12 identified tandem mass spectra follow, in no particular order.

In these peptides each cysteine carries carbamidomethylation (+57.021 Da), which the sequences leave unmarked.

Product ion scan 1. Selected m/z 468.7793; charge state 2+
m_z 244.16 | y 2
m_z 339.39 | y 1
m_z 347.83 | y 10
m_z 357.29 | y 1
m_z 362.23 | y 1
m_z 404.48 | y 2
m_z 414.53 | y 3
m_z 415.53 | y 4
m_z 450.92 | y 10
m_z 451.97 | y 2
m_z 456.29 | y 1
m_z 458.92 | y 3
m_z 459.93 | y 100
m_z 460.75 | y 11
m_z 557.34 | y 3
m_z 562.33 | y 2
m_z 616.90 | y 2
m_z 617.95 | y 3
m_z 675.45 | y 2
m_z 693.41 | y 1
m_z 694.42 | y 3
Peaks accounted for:
y2	244.16
y6^2+	347.83
y3	357.29
y7^2+	404.48
precursor-H2O^2+	459.93
y5	557.34
b5-H2O	562.33
b6	693.41
y6	694.42
Hits:
1) EIHTVLPK: 0.99
Calculated monoisotopic mass: 935.5440 Da; Precursor mass error: +0.0 ppm

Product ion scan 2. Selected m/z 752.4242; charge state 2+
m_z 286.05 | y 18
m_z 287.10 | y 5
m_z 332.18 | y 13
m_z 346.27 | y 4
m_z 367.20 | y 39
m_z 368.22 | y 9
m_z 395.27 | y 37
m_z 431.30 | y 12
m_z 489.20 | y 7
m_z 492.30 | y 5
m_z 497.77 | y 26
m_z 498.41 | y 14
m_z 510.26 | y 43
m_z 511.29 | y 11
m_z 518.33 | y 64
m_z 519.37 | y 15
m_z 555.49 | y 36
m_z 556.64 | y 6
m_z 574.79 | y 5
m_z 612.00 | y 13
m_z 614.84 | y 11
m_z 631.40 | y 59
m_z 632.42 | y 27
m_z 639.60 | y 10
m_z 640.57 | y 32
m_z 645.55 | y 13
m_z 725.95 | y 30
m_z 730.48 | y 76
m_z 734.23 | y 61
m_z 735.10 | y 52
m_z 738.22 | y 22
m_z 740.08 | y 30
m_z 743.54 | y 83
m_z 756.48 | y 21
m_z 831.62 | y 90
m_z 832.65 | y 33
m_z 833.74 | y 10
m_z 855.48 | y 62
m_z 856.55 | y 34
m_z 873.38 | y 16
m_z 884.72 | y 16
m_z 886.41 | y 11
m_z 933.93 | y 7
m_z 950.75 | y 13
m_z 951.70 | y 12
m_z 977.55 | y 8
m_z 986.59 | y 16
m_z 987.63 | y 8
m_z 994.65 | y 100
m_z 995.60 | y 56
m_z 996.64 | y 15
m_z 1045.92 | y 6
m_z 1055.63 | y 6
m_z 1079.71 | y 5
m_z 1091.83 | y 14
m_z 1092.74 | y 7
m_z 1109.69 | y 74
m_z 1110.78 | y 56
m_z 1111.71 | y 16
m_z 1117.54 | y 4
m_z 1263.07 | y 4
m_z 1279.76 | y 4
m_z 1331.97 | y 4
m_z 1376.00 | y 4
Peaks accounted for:
y3	332.18
a4	367.20
b4	395.27
y4	431.30
b5-H2O	492.30
y9^2+	497.77
b5	510.26
b5 M+1	511.29
y5	518.33
y5 M+1	519.37
y10^2+	555.49
y11^2+	612.00
y6	631.40
y6 M+1	632.42
y12^2+	640.57
y7	730.48
precursor-H2O^2+	743.54
y8	831.62
y8 M+1	832.65
b8-H2O	855.48
b8-H2O M+1	856.55
b8	873.38
y9-NH3	977.55
b9	986.59
b9 M+1	987.63
y9	994.65
y9 M+1	995.60
b10-H2O	1055.63
y10	1109.69
y10 M+1	1110.78
y12	1279.76
Hits:
1) [Gln->pyro-Glu]-QLGIDYTVISVGKK: 0.99
Calculated monoisotopic mass: 1502.8344 Da; Precursor mass error: -0.4 ppm

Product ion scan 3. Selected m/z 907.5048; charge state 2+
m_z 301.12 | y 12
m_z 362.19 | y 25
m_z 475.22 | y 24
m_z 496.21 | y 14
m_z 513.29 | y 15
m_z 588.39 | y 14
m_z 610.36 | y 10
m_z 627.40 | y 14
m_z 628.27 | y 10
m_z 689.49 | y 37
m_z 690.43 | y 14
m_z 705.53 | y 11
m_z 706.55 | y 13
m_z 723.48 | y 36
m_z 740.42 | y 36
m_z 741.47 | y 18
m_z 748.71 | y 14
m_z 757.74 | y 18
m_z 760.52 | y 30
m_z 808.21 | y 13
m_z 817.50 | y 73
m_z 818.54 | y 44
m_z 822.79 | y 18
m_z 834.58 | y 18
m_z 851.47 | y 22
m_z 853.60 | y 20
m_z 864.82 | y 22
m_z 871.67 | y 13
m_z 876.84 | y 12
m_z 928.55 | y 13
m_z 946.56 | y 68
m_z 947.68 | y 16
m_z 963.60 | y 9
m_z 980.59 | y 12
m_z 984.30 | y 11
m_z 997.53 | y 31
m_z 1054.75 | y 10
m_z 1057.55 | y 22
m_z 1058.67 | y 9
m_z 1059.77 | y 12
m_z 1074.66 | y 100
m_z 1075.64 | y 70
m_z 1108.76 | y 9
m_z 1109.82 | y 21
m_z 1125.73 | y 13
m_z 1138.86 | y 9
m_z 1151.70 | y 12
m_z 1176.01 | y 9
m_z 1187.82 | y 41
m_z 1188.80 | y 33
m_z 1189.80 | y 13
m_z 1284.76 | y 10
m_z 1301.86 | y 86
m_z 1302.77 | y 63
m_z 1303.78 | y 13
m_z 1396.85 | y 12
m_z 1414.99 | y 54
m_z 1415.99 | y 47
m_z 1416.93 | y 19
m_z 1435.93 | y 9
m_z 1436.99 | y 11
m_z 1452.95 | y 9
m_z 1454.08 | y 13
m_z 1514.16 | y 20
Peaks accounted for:
b3	301.12
y4	362.19
y5	475.22
b5-NH3	496.21
b5	513.29
y6	588.39
b6-NH3	610.36
b6	627.40
y7	689.49
y7 M+1	690.43
b7-NH3	723.48
b7	740.42
b7 M+1	741.47
y15^2+	757.74
y8	760.52
y9	817.50
y9 M+1	818.54
b8-NH3	851.47
y10-H2O	928.55
y10	946.56
y10 M+1	947.68
b9-NH3	980.59
b9	997.53
b10	1054.75
y11-NH3	1057.55
y11-NH3 M+1	1058.67
y11	1074.66
y11 M+1	1075.64
b11-NH3	1108.76
b11	1125.73
y12	1187.82
y12 M+1	1188.80
y13-NH3	1284.76
y13	1301.86
y13 M+1	1302.77
y14-H2O	1396.85
y14	1414.99
y14 M+1	1415.99
b14-NH3	1435.93
b14	1452.95
y15	1514.16
Hits:
1) SNVVLNIQEGATLLGGTK: 0.99
Calculated monoisotopic mass: 1812.9945 Da; Precursor mass error: +0.3 ppm

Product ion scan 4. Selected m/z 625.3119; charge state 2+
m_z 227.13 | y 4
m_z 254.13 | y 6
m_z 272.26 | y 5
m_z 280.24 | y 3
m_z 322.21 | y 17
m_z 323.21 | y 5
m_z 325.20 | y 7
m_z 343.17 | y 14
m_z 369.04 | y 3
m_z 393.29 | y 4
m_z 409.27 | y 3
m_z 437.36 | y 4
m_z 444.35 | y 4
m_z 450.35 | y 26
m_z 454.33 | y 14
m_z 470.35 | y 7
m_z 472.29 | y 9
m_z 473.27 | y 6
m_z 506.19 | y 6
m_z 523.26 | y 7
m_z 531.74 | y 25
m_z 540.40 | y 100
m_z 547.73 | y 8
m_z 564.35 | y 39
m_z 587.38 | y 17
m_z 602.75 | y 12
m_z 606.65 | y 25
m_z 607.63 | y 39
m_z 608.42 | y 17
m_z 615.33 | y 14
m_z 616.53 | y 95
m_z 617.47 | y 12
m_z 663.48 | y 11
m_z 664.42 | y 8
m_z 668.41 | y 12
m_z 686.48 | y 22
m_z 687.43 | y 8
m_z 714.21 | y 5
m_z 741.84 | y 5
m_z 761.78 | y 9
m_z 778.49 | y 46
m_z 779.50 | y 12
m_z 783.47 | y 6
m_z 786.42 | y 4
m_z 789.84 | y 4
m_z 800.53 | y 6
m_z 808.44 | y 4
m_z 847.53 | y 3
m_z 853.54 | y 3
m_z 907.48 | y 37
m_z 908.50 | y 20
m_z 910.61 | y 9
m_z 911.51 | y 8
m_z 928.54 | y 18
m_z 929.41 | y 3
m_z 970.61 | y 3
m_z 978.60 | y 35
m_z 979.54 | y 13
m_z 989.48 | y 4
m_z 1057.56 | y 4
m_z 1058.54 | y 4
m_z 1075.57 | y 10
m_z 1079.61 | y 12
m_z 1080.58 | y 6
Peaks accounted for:
b3	272.26
y2	322.21
b4-H2O	325.20
b4	343.17
y3	393.29
a5	444.35
y4	450.35
b5-H2O	454.33
b5	472.29
y10^2+	540.40
y5	564.35
b6	587.38
precursor-H2O^2+	616.53
y6	663.48
b7-H2O	668.41
b7	686.48
b7 M+1	687.43
y7	778.49
y7 M+1	779.50
b8-NH3	783.47
b8	800.53
y8	907.48
y8 M+1	908.50
b10-H2O	910.61
b10	928.54
b10 M+1	929.41
y9	978.60
y9 M+1	979.54
b11-H2O	1057.56
b11-NH3	1058.54
b11	1075.57
y10	1079.61
y10 M+1	1080.58
Hits:
1) GITAEDVNGAFR: 0.99
Calculated monoisotopic mass: 1248.6099 Da; Precursor mass error: -0.5 ppm

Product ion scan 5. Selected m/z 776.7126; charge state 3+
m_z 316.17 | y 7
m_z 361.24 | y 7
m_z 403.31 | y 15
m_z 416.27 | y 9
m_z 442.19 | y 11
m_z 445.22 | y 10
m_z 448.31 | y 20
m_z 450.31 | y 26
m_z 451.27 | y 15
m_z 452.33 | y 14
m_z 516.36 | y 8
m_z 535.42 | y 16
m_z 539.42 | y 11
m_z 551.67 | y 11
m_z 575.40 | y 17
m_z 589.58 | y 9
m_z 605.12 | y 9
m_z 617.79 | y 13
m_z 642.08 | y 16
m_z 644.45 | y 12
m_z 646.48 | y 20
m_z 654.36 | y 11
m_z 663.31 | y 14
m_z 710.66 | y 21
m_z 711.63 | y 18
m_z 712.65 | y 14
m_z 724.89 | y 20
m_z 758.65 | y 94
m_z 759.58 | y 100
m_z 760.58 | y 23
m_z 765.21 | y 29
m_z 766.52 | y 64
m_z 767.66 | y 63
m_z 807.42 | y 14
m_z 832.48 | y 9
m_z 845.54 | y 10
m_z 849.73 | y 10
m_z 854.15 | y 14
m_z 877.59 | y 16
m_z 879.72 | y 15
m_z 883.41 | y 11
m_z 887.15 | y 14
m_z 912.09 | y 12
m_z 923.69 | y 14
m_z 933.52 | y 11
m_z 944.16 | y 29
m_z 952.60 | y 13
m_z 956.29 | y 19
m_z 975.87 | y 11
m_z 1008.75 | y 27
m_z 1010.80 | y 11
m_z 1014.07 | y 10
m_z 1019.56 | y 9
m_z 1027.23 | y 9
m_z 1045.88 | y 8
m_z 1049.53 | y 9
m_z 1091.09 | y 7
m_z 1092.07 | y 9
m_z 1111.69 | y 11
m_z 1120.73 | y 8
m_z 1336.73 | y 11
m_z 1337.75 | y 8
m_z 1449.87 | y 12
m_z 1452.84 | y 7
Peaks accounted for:
b3	316.17
y3	361.24
b4	403.31
y4	448.31
y5	535.42
b6	575.40
y12^2+	605.12
b7	646.48
y13^2+	654.36
y8	766.52
b17^2+	854.15
y17^2+	877.59
y9	879.72
b11	1120.73
b13	1336.73
b13 M+1	1337.75
b14	1449.87
Hits:
1) SDISTAACQSVSEILGSSSSTLK: 0.99
Calculated monoisotopic mass: 2327.1162 Da; Precursor mass error: -0.1 ppm

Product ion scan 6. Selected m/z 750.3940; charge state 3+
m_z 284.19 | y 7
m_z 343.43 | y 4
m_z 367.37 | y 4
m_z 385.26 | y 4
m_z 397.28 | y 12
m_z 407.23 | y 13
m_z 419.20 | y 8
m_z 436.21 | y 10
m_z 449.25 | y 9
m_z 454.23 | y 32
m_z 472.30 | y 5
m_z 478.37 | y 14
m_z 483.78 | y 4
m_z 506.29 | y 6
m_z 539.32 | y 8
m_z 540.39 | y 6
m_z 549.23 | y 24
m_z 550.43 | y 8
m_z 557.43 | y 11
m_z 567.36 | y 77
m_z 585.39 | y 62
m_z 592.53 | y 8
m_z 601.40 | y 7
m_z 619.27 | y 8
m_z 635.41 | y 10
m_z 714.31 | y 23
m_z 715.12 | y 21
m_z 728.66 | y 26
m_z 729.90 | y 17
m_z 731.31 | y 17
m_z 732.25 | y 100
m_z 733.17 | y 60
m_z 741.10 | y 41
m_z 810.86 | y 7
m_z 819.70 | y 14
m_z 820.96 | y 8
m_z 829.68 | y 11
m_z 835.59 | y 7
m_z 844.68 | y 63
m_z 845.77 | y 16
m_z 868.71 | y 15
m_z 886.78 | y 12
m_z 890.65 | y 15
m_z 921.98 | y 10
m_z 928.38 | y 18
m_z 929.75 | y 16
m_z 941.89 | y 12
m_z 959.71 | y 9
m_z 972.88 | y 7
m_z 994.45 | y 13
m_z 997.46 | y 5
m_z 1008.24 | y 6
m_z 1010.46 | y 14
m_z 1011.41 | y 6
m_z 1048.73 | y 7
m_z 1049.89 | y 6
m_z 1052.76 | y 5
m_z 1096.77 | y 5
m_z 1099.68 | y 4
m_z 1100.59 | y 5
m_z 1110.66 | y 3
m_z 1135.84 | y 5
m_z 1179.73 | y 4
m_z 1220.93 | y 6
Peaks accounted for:
y3	407.23
y4	478.37
b13-H2O^2+	592.53
b13^2+	601.40
y17^2+	810.86
y7	819.70
b18-H2O^2+	820.96
b9	829.68
b19^2+	886.78
y8	890.65
b20^2+	921.98
b10	928.38
y20^2+	959.71
y21^2+	1010.46
y10	1048.73
y10 M+1	1049.89
y11	1135.84
Hits:
1) TETNIAAGAVSVSSAAVELALM[Oxidation]K: 0.90
Calculated monoisotopic mass: 2248.1621 Da; Precursor mass error: -0.8 ppm

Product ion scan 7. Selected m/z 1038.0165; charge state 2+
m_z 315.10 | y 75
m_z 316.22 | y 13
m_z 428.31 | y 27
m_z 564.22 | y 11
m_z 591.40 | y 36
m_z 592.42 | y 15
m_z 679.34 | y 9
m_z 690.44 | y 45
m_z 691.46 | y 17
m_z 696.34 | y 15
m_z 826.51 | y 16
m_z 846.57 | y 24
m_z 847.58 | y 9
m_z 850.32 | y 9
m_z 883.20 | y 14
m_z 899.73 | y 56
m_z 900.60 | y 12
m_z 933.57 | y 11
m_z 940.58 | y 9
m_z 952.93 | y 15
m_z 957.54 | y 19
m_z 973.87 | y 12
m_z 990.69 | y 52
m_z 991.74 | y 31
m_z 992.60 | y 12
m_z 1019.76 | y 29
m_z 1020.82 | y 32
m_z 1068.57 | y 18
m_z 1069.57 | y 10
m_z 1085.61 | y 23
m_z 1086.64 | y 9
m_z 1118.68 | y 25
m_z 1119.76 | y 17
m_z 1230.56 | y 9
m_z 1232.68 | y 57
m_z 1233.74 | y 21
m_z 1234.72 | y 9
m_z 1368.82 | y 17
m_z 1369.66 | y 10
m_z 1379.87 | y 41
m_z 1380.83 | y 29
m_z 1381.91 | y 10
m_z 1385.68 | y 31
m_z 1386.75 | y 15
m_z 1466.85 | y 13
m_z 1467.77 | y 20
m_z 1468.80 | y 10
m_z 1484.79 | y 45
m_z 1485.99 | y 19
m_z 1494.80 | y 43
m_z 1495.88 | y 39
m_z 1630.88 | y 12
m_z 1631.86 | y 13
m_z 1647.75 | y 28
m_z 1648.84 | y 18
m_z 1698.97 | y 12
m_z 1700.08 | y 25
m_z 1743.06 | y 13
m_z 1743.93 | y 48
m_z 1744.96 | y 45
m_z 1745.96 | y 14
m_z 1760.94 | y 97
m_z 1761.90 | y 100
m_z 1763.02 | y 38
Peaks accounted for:
y3	315.10
y4	428.31
b5-NH3	564.22
y5	591.40
y5 M+1	592.42
b6-NH3	679.34
y6	690.44
y6 M+1	691.46
b6	696.34
b7-NH3	826.51
y8	846.57
y8 M+1	847.58
y17^2+	899.73
y9	933.57
b8-NH3	940.58
b8	957.54
y10	990.69
y10 M+1	991.74
b9-NH3	1068.57
b9-NH3 M+1	1069.57
b9	1085.61
b9 M+1	1086.64
y11	1118.68
y11 M+1	1119.76
y12	1232.68
y12 M+1	1233.74
y13	1379.87
y13 M+1	1380.83
b13	1385.68
b13 M+1	1386.75
b14-NH3	1467.77
b14-NH3 M+1	1468.80
b14	1484.79
b14 M+1	1485.99
y14	1494.80
y14 M+1	1495.88
b15	1647.75
b15 M+1	1648.84
y16	1698.97
b16	1760.94
b16 M+1	1761.90
Hits:
1) YNVGFDFNQGSGVVYIPAK: 0.99
Calculated monoisotopic mass: 2074.0160 Da; Precursor mass error: +1.2 ppm

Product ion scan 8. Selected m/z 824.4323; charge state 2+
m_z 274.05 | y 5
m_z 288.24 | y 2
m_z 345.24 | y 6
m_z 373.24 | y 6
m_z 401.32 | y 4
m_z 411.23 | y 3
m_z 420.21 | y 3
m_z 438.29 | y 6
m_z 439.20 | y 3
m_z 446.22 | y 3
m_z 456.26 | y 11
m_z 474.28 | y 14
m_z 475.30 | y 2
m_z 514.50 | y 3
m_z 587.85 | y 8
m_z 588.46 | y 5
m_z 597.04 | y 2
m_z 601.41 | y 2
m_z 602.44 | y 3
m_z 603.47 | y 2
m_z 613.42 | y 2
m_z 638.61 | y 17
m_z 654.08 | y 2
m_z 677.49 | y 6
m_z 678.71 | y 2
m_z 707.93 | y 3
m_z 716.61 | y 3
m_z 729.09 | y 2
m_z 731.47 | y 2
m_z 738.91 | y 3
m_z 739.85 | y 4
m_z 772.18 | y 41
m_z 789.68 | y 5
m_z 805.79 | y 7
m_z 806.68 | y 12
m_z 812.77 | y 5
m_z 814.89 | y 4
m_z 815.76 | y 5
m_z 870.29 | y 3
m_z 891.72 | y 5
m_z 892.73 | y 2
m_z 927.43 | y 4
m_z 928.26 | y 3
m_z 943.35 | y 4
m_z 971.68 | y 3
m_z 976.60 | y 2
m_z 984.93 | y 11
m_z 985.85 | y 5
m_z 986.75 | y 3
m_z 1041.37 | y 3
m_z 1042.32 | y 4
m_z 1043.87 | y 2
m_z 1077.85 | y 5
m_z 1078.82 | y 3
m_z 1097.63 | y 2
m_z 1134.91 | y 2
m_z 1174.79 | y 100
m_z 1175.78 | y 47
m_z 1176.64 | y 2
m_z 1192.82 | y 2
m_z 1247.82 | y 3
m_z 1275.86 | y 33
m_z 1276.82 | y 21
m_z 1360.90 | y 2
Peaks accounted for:
b3	274.05
y2	288.24
a4	345.24
b4	373.24
y3	401.32
b5-H2O	456.26
b5	474.28
b5 M+1	475.30
y4	514.50
y10^2+	587.85
y11^2+	638.61
y5	677.49
y13^2+	716.61
y14-H2O^2+	772.18
y7	891.72
y7 M+1	892.73
b10	971.68
y9	1077.85
y9 M+1	1078.82
y10	1174.79
y10 M+1	1175.78
b12	1247.82
y11	1275.86
y11 M+1	1276.82
Hits:
1) SEGVTPGEDVYIILR: 0.99
Calculated monoisotopic mass: 1646.8516 Da; Precursor mass error: -0.9 ppm

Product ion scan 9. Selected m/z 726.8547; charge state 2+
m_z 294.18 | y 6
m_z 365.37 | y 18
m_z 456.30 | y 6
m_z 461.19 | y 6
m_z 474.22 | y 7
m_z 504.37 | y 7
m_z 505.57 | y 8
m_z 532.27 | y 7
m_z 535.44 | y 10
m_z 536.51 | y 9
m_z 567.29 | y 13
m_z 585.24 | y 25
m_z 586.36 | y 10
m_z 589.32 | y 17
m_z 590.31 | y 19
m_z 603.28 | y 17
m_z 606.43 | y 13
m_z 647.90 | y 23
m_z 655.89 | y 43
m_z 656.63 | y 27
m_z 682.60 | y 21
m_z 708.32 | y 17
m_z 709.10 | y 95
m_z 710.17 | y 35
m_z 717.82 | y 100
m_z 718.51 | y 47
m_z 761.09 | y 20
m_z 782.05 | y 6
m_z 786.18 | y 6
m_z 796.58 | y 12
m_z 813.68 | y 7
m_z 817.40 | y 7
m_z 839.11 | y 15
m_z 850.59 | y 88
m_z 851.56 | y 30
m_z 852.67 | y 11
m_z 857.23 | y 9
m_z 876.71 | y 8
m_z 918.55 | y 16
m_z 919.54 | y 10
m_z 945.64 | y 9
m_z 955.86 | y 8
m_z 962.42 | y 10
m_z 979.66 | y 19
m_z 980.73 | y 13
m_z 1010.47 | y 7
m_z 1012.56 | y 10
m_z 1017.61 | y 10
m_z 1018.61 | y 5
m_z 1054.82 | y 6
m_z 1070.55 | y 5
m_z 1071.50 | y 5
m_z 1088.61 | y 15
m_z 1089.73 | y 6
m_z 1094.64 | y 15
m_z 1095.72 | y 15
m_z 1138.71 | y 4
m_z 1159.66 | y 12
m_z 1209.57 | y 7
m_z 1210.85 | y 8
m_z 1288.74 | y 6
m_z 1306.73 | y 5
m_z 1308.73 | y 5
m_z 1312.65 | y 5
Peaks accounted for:
y2	294.18
y3	365.37
b5-H2O	456.30
b5	474.22
y5	535.44
b6-H2O	585.24
b6-H2O M+1	586.36
b6	603.28
y6	606.43
y12^2+	655.89
y13-H2O^2+	682.60
precursor-H2O^2+	717.82
y8	850.59
y8 M+1	851.56
b9	918.55
b9 M+1	919.54
y9	979.66
y9 M+1	980.73
b11-H2O	1070.55
b11	1088.61
b11 M+1	1089.73
y10	1094.64
b12	1159.66
y11	1209.57
b13-H2O	1288.74
b13	1306.73
Hits:
1) AATDDEPFAGLAFK: 0.99
Calculated monoisotopic mass: 1451.6933 Da; Precursor mass error: +1.1 ppm

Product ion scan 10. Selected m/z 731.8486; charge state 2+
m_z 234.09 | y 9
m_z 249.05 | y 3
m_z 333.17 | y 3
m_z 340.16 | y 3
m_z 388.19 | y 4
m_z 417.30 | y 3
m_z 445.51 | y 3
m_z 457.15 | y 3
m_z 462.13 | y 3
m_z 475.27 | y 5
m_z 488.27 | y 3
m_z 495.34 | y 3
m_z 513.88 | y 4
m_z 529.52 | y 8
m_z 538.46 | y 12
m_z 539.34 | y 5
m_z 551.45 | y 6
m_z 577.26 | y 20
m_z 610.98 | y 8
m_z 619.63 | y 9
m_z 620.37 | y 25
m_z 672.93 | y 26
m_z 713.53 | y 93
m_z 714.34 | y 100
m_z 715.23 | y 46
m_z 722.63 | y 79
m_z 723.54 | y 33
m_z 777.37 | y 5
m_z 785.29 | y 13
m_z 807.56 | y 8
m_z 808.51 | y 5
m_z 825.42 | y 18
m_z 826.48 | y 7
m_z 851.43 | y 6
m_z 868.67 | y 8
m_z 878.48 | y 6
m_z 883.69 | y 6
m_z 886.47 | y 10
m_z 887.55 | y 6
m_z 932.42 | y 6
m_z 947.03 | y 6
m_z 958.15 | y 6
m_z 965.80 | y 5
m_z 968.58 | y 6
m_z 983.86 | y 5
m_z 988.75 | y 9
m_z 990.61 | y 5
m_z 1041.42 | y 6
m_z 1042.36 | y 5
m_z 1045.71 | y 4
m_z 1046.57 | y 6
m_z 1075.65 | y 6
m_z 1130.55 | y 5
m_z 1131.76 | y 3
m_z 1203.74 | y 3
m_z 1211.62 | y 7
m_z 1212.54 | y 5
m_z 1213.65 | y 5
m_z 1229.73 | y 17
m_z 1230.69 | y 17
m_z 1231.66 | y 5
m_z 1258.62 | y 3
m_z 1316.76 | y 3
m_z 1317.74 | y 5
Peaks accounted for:
y2	234.09
y3	333.17
b3	388.19
b4-H2O	457.15
b4	475.27
y9^2+	538.46
y5	577.26
y10-H2O^2+	610.98
y10^2+	619.63
b5-H2O	620.37
precursor-H2O^2+	722.63
b6	785.29
y7-H2O	807.56
y7	825.42
y7 M+1	826.48
b7	886.47
b7 M+1	887.55
y8	988.75
y9	1075.65
b9	1130.55
b10-H2O	1211.62
b10	1229.73
b11	1316.76
Hits:
1) [Gln->pyro-Glu]-QLYSYM[Oxidation]TPFVSK: 0.99
Calculated monoisotopic mass: 1461.6850 Da; Precursor mass error: -1.6 ppm

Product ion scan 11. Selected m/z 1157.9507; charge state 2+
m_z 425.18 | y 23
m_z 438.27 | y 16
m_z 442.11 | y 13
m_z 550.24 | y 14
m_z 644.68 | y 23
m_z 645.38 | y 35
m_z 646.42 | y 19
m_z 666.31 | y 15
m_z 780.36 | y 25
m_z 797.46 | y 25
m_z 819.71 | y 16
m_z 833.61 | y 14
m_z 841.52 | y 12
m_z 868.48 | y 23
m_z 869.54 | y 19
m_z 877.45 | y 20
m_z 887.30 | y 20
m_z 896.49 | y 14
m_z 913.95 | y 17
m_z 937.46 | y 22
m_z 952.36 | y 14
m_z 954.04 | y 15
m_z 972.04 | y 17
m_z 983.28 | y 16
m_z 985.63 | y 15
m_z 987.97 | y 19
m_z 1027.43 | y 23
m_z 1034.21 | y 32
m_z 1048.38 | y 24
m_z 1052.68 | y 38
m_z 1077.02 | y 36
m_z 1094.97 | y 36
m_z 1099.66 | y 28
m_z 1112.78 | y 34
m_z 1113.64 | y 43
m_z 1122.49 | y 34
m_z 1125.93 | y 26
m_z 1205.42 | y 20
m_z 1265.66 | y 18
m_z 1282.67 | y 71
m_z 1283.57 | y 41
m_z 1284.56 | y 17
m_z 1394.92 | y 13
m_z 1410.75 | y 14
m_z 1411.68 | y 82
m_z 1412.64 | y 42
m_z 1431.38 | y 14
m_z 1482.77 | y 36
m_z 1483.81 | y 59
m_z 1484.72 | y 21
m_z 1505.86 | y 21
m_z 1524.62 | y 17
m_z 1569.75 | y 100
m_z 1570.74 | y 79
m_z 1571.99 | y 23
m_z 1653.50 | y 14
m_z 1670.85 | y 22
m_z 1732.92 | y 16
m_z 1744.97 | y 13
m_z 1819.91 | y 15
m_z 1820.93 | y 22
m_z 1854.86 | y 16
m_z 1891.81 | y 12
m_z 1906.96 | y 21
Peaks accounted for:
y3	425.18
y5	645.38
y5 M+1	646.42
b7	833.61
y7	937.46
y16^2+	954.04
y8	1052.68
y10-NH3	1265.66
y10	1282.67
y10 M+1	1283.57
y11	1411.68
y11 M+1	1412.64
y12	1482.77
b13-NH3	1524.62
y13	1569.75
y13 M+1	1570.74
b14	1670.85
y14	1732.92
y15	1819.91
y16	1906.96
Hits:
1) FNFSSYSAEDDDYEGYDYK: 0.99
Calculated monoisotopic mass: 2313.8862 Da; Precursor mass error: +0.3 ppm

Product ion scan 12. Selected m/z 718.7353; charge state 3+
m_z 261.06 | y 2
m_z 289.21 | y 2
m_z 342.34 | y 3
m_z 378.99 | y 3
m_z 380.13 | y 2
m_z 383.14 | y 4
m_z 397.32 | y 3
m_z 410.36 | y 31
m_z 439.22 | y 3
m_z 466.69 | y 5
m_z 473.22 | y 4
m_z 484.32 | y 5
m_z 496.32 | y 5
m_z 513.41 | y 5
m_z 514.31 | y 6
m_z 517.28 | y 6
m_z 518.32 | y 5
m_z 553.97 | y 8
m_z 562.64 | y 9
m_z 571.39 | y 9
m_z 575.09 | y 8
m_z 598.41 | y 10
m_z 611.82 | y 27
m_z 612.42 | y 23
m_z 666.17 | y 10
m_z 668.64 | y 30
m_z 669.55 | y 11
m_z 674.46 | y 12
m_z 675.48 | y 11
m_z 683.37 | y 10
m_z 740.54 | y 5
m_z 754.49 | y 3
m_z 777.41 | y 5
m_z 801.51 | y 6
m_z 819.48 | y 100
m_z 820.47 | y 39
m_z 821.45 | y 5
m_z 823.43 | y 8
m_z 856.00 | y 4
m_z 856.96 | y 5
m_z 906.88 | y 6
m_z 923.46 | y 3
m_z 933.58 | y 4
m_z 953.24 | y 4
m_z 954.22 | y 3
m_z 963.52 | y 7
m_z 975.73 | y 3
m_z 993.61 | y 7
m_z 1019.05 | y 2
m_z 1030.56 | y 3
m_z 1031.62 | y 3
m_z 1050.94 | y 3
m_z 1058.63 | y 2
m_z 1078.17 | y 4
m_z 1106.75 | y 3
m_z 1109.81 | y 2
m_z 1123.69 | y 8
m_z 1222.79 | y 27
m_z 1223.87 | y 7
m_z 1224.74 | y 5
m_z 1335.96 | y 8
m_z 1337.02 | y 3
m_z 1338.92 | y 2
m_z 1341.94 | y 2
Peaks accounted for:
y8^2+	410.36
b5-NH3	496.32
b5	513.41
b11^2+	562.64
b12^2+	611.82
b13^2+	668.64
y8-H2O	801.51
y8	819.48
y8 M+1	820.47
b11	1123.69
b12	1222.79
b12 M+1	1223.87
b13	1335.96
b13 M+1	1337.02
Hits:
1) TQLGLPELTLGVIPGFGGTQR: 0.90
Calculated monoisotopic mass: 2153.1845 Da; Precursor mass error: -0.2 ppm

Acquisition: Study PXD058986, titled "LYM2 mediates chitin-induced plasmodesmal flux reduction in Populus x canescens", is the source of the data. Organism of origin: Populus tremula x Populus alba. The study asks whether poplar LYM2 paralogs and PcLYM2-2 splice variants are made as proteins and bind chitin. Leaf protein extracts of soil-grown grey poplar were enriched on chitin magnetic beads, and the pull-downs were separated by SDS-PAGE, digested in-gel and analysed by LC-MS/MS; there is no control group. Leaf extract chitin magnetic-bead pull-down, SDS-PAGE, excised gel region in-gel trypsin digest, C18 stage tip; nanoLC on Acclaim PepMap RSLC, Orbitrap Velos Pro, data-dependent top15 CID in ion trap (MaxQuant peak lists). Proteolytic enzyme: trypsin. Recorded on LTQ Orbitrap Velos. The fragment scans are low resolution (about ±0.5 m/z).